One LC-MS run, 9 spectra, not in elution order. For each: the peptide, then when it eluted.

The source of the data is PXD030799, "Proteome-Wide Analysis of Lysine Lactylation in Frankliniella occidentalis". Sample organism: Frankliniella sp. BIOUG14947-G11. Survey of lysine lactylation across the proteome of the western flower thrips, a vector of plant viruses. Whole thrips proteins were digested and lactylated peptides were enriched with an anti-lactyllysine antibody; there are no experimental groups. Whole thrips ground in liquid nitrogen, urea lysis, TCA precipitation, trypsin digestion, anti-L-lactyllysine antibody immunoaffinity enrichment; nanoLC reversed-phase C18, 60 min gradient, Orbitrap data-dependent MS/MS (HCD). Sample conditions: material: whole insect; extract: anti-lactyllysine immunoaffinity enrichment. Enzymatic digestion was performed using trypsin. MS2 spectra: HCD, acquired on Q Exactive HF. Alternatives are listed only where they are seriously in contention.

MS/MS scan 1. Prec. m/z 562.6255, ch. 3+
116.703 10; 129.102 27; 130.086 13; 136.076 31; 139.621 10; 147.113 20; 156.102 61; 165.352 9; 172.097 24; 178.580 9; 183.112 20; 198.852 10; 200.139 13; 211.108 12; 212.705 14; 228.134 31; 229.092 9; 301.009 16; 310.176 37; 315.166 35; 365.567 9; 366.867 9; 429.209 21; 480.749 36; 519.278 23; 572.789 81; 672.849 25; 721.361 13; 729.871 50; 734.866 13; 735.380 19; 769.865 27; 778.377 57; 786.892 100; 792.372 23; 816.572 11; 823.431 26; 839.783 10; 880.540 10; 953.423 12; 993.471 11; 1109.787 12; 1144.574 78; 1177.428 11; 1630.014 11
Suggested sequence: INNK[+72.0211]PSHGSVNGVYK - very likely
Peak assignments:
129.102,y1-H2O
130.086,y1-NH3
136.076,immonium Y
147.113,y1
200.139,a2
211.108,b2-NH3
228.134,b2
229.092,internal NN
310.176,y2
315.166,internal NK[+72.0211]
429.209,internal NNK[+72.0211]
480.749,y9^2+
572.789,y11^2+
672.849,y12^2+
721.361,y13-NH3^2+
729.871,y13^2+
778.377,y14-NH3^2+
786.892,y14^2+
823.431,y8
1144.574,y11
RT (min): 20.6

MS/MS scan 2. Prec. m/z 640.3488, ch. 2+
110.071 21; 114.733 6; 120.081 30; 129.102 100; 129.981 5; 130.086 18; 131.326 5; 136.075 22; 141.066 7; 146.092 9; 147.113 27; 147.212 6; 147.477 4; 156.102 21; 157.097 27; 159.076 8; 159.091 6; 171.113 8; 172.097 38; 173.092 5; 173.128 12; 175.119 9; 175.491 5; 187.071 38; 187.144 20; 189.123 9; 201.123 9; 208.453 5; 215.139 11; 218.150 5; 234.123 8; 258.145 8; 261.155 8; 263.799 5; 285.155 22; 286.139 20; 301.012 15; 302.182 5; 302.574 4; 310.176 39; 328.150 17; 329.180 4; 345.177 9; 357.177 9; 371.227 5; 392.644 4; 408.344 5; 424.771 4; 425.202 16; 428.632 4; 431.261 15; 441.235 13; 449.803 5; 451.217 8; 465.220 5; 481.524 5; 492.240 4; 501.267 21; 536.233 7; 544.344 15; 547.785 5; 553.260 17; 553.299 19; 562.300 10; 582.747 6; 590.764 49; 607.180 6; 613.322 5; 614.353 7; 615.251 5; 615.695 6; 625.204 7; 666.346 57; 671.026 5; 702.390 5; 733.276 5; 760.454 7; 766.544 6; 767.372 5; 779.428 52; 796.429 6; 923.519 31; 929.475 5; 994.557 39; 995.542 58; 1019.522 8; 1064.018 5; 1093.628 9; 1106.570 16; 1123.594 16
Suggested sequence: GEVSYK[+72.0211]LGLNK - very likely
Peak assignments:
129.102,y1-H2O
130.086,y1-NH3
136.075,immonium Y
147.113,y1
159.076,a2
187.071,b2
258.145,a3
261.155,y2
285.155,internal GLN
286.139,b3
371.227,internal K[+72.0211]LG
431.261,y4
451.217,internal SYK[+72.0211]
501.267,b9-H2O^2+
536.233,b5
544.344,y5
994.557,y8
1093.628,y9
RT (min): 40.3

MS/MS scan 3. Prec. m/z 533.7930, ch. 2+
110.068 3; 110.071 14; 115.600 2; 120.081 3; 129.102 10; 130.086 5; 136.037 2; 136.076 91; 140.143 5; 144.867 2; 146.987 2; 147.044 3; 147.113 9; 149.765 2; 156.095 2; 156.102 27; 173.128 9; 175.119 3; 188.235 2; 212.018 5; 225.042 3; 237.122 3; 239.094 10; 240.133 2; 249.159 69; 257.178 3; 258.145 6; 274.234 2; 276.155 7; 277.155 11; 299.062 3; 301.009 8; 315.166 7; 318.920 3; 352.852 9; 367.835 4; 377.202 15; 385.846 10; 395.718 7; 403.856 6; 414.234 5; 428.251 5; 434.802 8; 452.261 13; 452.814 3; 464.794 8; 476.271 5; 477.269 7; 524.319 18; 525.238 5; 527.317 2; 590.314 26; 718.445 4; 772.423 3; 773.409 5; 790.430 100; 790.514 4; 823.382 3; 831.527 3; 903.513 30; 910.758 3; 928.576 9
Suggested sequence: YLK[+72.0211]NVTEK - very likely
Peak assignments:
129.102,y1-H2O
130.086,y1-NH3
136.076,immonium Y
147.113,y1
249.159,a2
258.145,y2-H2O
276.155,y2
277.155,b2
315.166,internal K[+72.0211]N
377.202,y3
395.718,y6^2+
414.234,internal K[+72.0211]NV
428.251,internal LK[+72.0211]N
452.261,y7^2+
476.271,y4
477.269,b3
527.317,internal LK[+72.0211]NV
590.314,y5
772.423,y6-H2O
790.430,y6
903.513,y7
RT (min): 25.0

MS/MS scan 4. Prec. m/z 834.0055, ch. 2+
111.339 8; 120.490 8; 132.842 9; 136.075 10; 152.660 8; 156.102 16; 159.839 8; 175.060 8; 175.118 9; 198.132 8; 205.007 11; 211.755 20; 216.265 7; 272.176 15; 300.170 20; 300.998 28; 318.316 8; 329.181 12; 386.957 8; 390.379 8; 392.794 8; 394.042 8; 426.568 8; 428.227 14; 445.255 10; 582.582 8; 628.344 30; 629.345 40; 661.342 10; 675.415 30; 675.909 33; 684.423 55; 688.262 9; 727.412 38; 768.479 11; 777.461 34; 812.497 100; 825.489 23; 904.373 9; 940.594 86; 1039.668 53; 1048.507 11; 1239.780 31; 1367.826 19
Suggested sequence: LWQK[+72.0211]VKPLLNVTR - very likely
Peak assignments:
175.118,y1
272.176,a2
300.170,b2
329.181,internal QK[+72.0211]
428.227,b3
628.344,b4
675.415,y11-H2O^2+
675.909,y11-NH3^2+
684.423,y11^2+
727.412,b5
777.461,y12^2+
812.497,y7
825.489,precursor-NH3^2+
940.594,y8
1039.668,y9
1239.780,y10
1367.826,y11
RT (min): 50.0

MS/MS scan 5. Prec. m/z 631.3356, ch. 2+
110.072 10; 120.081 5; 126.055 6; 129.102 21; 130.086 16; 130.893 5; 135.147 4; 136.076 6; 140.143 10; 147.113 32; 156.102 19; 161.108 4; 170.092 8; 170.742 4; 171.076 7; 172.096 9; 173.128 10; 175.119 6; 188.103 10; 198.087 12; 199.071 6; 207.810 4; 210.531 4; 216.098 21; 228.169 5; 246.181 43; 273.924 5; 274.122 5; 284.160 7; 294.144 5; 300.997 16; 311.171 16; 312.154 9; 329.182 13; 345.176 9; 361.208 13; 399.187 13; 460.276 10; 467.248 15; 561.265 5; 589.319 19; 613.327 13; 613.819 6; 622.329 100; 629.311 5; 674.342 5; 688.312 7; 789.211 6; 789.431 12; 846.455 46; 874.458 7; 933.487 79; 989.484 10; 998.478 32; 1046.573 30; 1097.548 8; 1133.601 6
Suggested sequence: QSISGK[+72.0211]EVDVK - very likely
Peak assignments:
129.102,y1-H2O
130.086,y1-NH3
147.113,y1
188.103,a2
198.087,b2-H2O
199.071,b2-NH3
216.098,b2
228.169,y2-H2O
246.181,y2
311.171,b3-H2O
312.154,b3-NH3
329.182,b3
345.176,internal SGK[+72.0211]
361.208,y3
399.187,b4-NH3
460.276,y4
467.248,y8^2+
589.319,y5
622.329,precursor-H2O^2+
789.431,y6
846.455,y7
933.487,y8
998.478,b9-H2O
1046.573,y9
1097.548,b10-H2O
1133.601,y10
RT (min): 29.6

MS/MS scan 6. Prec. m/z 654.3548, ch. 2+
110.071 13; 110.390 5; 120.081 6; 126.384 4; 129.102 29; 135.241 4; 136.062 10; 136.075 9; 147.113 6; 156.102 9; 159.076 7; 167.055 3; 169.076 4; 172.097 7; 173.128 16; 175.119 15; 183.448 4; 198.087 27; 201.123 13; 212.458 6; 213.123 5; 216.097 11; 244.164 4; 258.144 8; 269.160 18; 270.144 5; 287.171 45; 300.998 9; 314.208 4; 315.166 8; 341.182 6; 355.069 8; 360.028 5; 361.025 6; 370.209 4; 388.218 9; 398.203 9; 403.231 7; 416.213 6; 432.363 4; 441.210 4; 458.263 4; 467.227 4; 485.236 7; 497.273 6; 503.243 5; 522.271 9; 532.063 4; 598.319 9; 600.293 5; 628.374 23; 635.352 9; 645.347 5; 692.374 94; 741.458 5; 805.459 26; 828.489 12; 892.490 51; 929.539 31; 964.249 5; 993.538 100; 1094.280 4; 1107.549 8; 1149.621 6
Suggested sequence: GTGVTSIGLM[+15.9949]K[+72.0211]R - very likely
Peak assignments:
159.076,b2
173.128,internal VT-CO
175.119,y1
198.087,b3-H2O
201.123,internal VT
216.097,b3
258.144,internal TGV
287.171,a4
315.166,b4
388.218,a5
398.203,b5-H2O
403.231,y6^2+
416.213,b5
485.236,b6-H2O
497.273,y8^2+
503.243,b6
522.271,y3
598.319,b7-H2O
628.374,y5-CH4SO
635.352,y4
645.347,precursor-H2O^2+
692.374,y5
741.458,y6-CH4SO
805.459,y6
828.489,y7-CH4SO
892.490,y7
929.539,y8-CH4SO
993.538,y8
1149.621,y10
RT (min): 37.3

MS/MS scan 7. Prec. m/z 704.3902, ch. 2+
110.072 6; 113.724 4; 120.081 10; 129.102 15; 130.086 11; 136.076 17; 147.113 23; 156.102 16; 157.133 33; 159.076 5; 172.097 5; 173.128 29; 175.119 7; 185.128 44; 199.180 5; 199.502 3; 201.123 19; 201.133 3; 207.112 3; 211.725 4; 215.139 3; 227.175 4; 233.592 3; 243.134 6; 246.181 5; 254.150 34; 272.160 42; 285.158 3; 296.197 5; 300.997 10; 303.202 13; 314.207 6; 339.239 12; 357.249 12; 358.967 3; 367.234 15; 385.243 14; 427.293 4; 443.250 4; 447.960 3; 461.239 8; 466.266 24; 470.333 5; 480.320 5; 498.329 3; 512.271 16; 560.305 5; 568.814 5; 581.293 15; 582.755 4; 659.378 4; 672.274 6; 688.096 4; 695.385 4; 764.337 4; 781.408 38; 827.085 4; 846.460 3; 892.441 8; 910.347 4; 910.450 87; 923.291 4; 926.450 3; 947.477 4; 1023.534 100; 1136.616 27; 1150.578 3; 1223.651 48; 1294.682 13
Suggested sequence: LASLLEK[+72.0211]DYGVK - very likely
Peak assignments:
129.102,y1-H2O
130.086,y1-NH3
136.076,immonium Y
147.113,y1
157.133,a2
159.076,internal AS
173.128,internal SL-CO
185.128,b2
199.180,internal LL-CO
201.123,internal SL
215.139,internal LE-CO
227.175,internal LL
243.134,internal LE
246.181,y2
254.150,b3-H2O
272.160,b3
296.197,internal SLL-H2O
303.202,y3
314.207,internal SLL
357.249,a4
367.234,b4-H2O
385.243,b4
443.250,internal LEK[+72.0211]
466.266,y4
470.333,a5
480.320,b5-H2O
498.329,b5
512.271,y8^2+
560.305,y9-NH3^2+
568.814,y9^2+
581.293,y5
695.385,precursor-H2O^2+
781.408,y6
892.441,y7-H2O
910.450,y7
1023.534,y8
1136.616,y9
1223.651,y10
1294.682,y11
RT (min): 50.9

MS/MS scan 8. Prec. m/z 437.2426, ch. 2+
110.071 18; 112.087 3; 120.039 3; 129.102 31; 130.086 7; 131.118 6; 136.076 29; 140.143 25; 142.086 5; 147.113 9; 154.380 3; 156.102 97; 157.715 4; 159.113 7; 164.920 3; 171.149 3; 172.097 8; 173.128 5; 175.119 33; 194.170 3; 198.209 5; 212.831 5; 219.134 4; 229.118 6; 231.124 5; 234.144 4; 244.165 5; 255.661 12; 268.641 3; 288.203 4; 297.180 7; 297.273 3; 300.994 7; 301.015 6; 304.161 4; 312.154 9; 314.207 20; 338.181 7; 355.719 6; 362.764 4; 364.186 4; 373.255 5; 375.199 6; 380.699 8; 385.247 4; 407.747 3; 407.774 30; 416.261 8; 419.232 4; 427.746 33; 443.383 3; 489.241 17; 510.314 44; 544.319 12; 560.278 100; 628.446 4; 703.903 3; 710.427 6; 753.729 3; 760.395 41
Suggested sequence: LK[+72.0211]ANAER - very likely
Peak assignments:
112.087,immonium R-NH3
175.119,y1
297.180,b2-NH3
304.161,y2
314.207,b2
375.199,y3
380.699,y6^2+
385.247,b3
489.241,y4
560.278,y5
760.395,y6
RT (min): 12.9

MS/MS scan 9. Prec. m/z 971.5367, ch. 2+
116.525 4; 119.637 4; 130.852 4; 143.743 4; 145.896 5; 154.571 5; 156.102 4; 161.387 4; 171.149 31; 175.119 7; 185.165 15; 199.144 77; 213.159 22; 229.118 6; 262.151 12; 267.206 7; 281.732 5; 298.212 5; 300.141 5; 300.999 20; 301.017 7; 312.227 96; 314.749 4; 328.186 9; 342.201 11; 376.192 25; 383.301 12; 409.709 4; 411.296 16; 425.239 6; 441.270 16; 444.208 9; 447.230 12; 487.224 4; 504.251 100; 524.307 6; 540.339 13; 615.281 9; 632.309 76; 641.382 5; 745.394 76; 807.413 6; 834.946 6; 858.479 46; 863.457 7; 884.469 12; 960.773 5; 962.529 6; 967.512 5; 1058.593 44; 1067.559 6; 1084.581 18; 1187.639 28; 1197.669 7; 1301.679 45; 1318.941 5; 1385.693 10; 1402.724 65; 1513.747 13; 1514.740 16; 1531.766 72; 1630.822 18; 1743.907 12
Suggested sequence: VVLVETNEK[+72.0211]LLQGANSR - very likely
Peak assignments:
171.149,a2
175.119,y1
185.165,internal VL-CO
199.144,b2
213.159,internal VL
229.118,internal VE
262.151,y2
312.227,b3
342.201,internal LVE
376.192,y3
383.301,a4
411.296,b4
441.270,internal VLVE
444.208,internal NEK[+72.0211]
447.230,y4
487.224,y5-NH3
504.251,y5
540.339,b5
615.281,y6-NH3
632.309,y6
641.382,b6
745.394,y7
807.413,y14-NH3^2+
858.479,y8
863.457,y15-H2O^2+
884.469,b8
962.529,precursor-H2O^2+
1058.593,y9
1067.559,b9-NH3
1084.581,b9
1187.639,y10
1197.669,b10
1301.679,y11
1385.693,y12-NH3
1402.724,y12
1513.747,y13-H2O
1514.740,y13-NH3
1531.766,y13
1630.822,y14
1743.907,y15
RT (min): 51.2